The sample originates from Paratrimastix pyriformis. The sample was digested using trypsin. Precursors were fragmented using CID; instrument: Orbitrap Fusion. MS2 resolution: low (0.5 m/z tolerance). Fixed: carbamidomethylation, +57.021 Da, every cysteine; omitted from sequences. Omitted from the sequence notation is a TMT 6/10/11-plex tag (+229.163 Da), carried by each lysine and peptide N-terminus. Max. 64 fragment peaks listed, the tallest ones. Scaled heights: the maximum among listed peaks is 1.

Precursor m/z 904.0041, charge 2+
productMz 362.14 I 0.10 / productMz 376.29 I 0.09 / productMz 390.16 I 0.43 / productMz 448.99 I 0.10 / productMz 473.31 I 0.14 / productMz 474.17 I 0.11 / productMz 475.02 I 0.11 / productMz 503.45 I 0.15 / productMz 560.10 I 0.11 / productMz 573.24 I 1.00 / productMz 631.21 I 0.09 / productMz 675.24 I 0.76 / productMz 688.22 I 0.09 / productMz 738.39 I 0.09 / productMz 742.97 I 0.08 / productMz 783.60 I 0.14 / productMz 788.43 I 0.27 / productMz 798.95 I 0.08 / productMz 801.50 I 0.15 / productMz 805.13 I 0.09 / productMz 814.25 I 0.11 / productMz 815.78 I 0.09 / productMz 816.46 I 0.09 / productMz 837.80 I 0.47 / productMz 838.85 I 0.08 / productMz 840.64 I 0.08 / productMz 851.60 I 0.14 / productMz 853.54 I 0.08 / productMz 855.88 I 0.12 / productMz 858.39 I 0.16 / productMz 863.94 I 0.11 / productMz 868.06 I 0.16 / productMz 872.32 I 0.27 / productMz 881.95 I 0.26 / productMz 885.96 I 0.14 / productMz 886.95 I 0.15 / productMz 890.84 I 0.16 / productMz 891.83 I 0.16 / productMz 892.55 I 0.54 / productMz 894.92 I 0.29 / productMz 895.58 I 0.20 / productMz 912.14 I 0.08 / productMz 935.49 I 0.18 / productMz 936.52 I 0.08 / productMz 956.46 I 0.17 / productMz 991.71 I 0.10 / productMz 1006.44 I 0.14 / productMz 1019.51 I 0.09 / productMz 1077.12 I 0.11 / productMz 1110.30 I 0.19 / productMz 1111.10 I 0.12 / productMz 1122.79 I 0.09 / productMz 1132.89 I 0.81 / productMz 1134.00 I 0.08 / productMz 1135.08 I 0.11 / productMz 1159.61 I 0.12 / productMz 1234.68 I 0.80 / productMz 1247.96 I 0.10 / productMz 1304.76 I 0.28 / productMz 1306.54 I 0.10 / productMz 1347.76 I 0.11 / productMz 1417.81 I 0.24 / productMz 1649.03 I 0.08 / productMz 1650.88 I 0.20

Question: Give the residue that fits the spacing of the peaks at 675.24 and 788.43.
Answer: gap=113.19; residue=leucine or isoleucine (L/I); residue mass=113.08

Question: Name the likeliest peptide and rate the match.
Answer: CLGDLFALDLATLR
Confidence: confident

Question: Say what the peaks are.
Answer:
  573.24 y(5)
  1132.89 y(10)
  1234.68 b(9)
  675.24 b(4)
  390.16 b(1)
  894.92 parent-H2O^2+
  1304.76 y(12)
  788.43 b(5)
  1417.81 y(13)
  935.49 b(6)
  801.50 y(7)
  1006.44 b(7)
  1347.76 b(10)
  362.14 a(1)
  1019.51 y(9)
  936.52 b(6) isotope
  1134.00 y(10) isotope

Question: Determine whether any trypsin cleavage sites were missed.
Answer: Missed sites: 0.

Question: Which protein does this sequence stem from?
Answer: Uncharacterized protein (PAPYR_6122, A0ABQ8UL07), residues 212 to 225.

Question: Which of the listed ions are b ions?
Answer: b1, b4, b5, b6, b7, b9 and b10.

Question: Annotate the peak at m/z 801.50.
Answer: What appears at m/z 801.50 is y(7), namely the last 7 residues (LDLATLR), charge 1+.